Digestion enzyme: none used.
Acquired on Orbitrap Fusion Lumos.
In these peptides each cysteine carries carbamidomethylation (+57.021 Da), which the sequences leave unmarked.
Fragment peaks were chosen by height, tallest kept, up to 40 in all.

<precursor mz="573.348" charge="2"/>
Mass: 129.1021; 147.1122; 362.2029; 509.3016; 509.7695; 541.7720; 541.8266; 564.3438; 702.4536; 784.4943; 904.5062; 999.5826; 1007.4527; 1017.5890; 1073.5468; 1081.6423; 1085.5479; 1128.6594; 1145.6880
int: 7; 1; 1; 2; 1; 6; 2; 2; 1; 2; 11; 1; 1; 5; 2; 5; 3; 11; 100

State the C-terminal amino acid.
K, that is, lysine.

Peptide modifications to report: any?
No.

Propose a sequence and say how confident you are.
KISDKVISQK
Match probability: 99%

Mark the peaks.
129.1021,y1-H2O
147.1122,y1
362.2029,y3
509.3016,y9^2
564.3438,p-H2O^2
702.4536,y6
784.4943,b7
904.5062,y8
999.5826,b9
1017.5890,y9
1145.6880,p

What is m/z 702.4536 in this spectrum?
m/z 702.4536 = y6; the last 6 residues (KVISQK), charge 1+.

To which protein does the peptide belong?
Unconventional myosin-VIIb (MYO7B, Q6PIF6), residues 1845 to 1854.

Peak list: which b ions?
b7 and b9.

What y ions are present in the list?
y1, y3, y6, y8 and y9.